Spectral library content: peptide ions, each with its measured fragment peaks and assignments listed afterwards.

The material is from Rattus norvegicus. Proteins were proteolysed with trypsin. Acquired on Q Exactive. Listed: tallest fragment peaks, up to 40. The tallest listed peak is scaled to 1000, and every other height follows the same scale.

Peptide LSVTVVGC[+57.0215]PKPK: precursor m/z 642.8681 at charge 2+
129.102	645 [y(1)-H2O];
130.065	137;
130.086	205 [y(1)-NH3];
136.075	177;
147.113	343 [y(1)];
159.091	402;
159.111	251;
173.128	466 [a(2)];
175.118	210;
183.112	230 [b(2)-H2O];
197.104	123;
201.122	583 [b(2)];
226.154	1000 [y(2)-H2O];
234.146	284;
244.164	358 [y(2)];
270.147	198;
282.181	400 [b(3)-H2O];
300.192	133 [b(3)];
369.215	163;
383.231	324 [b(4)-H2O];
401.237	143 [b(4)];
469.312	301 [y(4)];
482.299	120 [b(5)-H2O];
652.309	446;
686.368	707 [y(6)];
765.388	123;
785.440	889 [y(7)];
786.425	267;
837.340	150;
848.431	136;
866.434	280;
884.496	398 [y(8)];
985.538	611 [y(9)];
1024.523	205
Reliability: 99%

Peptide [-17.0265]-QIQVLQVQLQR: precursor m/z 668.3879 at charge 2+
120.080	135;
129.103	235;
130.087	130;
136.075	148;
147.113	201;
173.128	550;
175.119	191 [y(1)];
197.129	136 [a(2)];
199.180	453;
201.123	203;
225.122	132 [b(2)];
227.174	453;
242.150	98 [internal IQ];
260.198	88;
303.175	82 [y(2)];
340.259	130;
353.180	1000 [b(3)];
416.262	104 [y(3)];
424.257	104 [a(4)];
452.248	297 [b(4)];
544.317	225 [y(4)];
579.329	200;
643.392	290 [y(5)];
694.353	106;
754.422	71 [y(6)-NH3];
771.452	426 [y(6)];
795.393	93;
882.428	283;
884.526	448 [y(7)];
983.604	112 [y(8)];
995.507	126;
1108.609	124;
1109.593	98;
1133.572	189;
1134.583	195;
1135.562	83
Reliability: 99%

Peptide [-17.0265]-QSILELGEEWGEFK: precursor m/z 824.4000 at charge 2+
120.080	1000 [imm(F)];
129.103	121 [y(1)-H2O];
130.065	127;
136.075	427;
147.113	164 [y(1)];
175.118	365;
185.165	111;
187.143	127;
193.096	117;
215.139	177;
226.084	141;
233.163	122;
243.133	302;
244.092	431;
288.204	108;
294.179	190 [y(2)];
312.154	134 [b(3)];
373.154	186 [internal EWG];
391.160	118;
397.241	141;
401.290	114;
425.237	234 [b(4)];
462.246	146;
480.245	113 [y(4)];
529.345	141;
554.283	107 [b(5)];
647.345	136;
666.315	147 [y(5)];
734.380	179;
828.508	122;
881.464	314;
882.454	360;
966.451	140;
980.513	165;
981.445	295 [y(8)];
1071.604	165;
1094.516	183 [y(9)];
1095.521	195 [y(9) M+1];
1109.592	175;
1223.582	115 [y(10)]
Reliability: 99%

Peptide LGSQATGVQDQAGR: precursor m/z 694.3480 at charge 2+
171.112	178 [b(2)];
175.118	79 [y(1)];
198.088	60 [internal SQ-H2O];
200.103	52 [internal QA];
216.097	211 [internal SQ];
223.107	50;
232.139	108 [y(2)];
240.135	72 [b(3)-H2O];
255.109	78 [internal GSQ-H2O];
257.159	132;
258.142	73 [b(3)];
273.120	120 [internal GSQ];
275.168	98;
287.134	62 [internal SQA];
303.174	117 [y(3)];
344.156	157 [internal GSQA];
368.193	95 [b(4)-H2O];
386.201	85 [b(4)];
412.223	82;
427.197	46;
431.238	286 [y(4)];
439.231	57 [b(5)-H2O];
457.241	70 [b(5)];
546.260	198 [y(5)];
657.302	76 [y(6)-NH3];
674.314	462 [y(6)];
675.327	97;
773.385	157 [y(7)];
830.407	819 [y(8)];
931.453	1000 [y(9)];
984.481	107 [y(10)-H2O];
1002.485	657 [y(10)];
1003.507	217;
1113.528	56 [y(11)-NH3];
1130.571	48;
1274.607	72 [y(13)]
Reliability: 99%

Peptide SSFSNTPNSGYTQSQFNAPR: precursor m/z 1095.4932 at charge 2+
120.081	351 [imm(F)];
138.055	127;
175.118	123 [y(1)];
204.087	105;
212.102	126 [internal PN];
216.097	154 [internal NT];
235.107	97 [internal SF];
272.171	440 [y(2)];
303.129	147 [internal SNT];
304.128	221 [b(3)-H2O];
322.140	95 [b(3)];
343.207	221 [y(3)];
457.252	210 [y(4)];
588.240	79;
589.229	79;
604.318	198 [y(5)];
606.248	105 [b(6)-H2O];
624.257	194 [b(6)];
732.385	116 [y(6)];
784.379	77;
819.400	270 [y(7)];
820.421	77;
947.468	152 [y(8)];
1048.516	343 [y(9)];
1211.568	114 [y(10)];
1268.598	244 [y(11)];
1355.649	209 [y(12)];
1469.682	97 [y(13)];
1470.688	110 [y(13) M+1];
1549.731	120;
1566.709	1000 [y(14)];
1667.776	98 [y(15)];
1668.744	103
Reliability: 99%